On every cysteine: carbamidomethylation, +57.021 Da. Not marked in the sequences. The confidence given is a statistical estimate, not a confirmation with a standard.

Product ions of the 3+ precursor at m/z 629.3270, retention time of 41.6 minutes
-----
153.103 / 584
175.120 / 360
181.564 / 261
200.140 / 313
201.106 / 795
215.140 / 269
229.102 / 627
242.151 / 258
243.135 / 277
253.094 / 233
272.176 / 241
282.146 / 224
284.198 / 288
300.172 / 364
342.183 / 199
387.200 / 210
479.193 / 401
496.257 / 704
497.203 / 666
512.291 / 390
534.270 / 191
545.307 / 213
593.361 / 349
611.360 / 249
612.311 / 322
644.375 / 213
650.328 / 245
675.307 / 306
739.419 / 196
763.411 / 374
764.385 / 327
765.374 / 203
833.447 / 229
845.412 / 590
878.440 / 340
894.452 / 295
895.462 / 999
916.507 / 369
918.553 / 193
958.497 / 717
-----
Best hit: PMIK[+42.0106]VQHDPSVHTNQL
Assignment confidence: fairly confident, 90%
Alternatives: -
PTMs: acetylation on K4
Monoisotopic mass: 1884.9516 Da
Bonds covered: 7 of 15
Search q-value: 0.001
Protein's organism: Saccharomyces cerevisiae
Interpreted peaks: 201.106 = a2; 229.102 = b2; 242.151 = y2-H2O; 243.135 = y2-NH3; 342.183 = b3; 496.257 = b8++; 512.291 = b4; 611.360 = b5; 612.311 = y5; 739.419 = b6; 764.385 = y13-NH3++; 878.440 = y8-NH3; 895.462 = y8

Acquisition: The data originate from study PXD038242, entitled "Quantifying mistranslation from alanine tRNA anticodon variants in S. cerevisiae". The sample under study is from Saccharomyces cerevisiae. Cleavage enzyme: trypsin. Acquired on Orbitrap Eclipse with HCD.